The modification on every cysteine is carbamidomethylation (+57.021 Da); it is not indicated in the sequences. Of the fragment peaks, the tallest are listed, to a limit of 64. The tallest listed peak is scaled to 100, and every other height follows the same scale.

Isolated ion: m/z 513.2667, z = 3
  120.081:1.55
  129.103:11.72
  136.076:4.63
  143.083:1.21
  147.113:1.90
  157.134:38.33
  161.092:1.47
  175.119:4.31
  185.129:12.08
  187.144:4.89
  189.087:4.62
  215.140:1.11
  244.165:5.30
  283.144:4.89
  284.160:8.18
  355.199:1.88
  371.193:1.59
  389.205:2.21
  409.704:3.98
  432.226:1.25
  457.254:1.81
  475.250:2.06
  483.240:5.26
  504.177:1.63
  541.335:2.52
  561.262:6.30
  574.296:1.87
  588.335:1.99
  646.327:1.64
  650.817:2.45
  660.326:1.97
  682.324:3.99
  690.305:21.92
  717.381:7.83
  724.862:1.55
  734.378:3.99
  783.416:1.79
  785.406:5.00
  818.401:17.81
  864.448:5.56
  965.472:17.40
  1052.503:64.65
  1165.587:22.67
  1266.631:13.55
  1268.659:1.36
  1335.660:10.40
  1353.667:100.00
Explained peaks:
m/z 1353.667: y11
m/z 1052.503: y8
m/z 157.134: a2
m/z 1165.587: y9
m/z 690.305: y5
m/z 818.401: y6
m/z 965.472: y7
m/z 1266.631: y10
m/z 185.129: b2
m/z 1335.660: y11-H2O
m/z 561.262: y4
m/z 244.165: a3
m/z 483.240: y7++
m/z 187.144: int(TI-CO)
m/z 189.087: int(ST)
m/z 175.119: y1
m/z 409.704: y6++
m/z 389.205: int(STIS)
m/z 355.199: b4-H2O
m/z 574.296: y9-H2O++
m/z 120.081: F immonium
m/z 161.092: int(ST-CO)
m/z 432.226: y3
m/z 215.140: int(TI)
Candidate: ALSTISFKEEQER
Estimated confidence: very high, 99%
PTMs: none; Chemical formula: C66H108N18O24; Error: -0.1 ppm; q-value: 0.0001; Protein: rRNA biogenesis protein RRP5 (LOC113504910, A0A7E5WR43); Location: 1016-1028; Measured neutral mass: 1536.778 Da; Residues whose order the peaks leave open: A1-L2, Q11-E12

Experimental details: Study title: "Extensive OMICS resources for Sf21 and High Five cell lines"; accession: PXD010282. Species listed for the study: Spodoptera frugiperda and Trichoplusia ni. Recorded for this sample: strain: High Five; material: cells; extract: tryptic peptides, high pH reversed-phase prefractionated; method: MaxQuant Andromeda peak list, HCD FTMS. The sample was digested using trypsin. Multiply charged fragments may be listed at their singly charged m/z, since the data were charge-deconvoluted.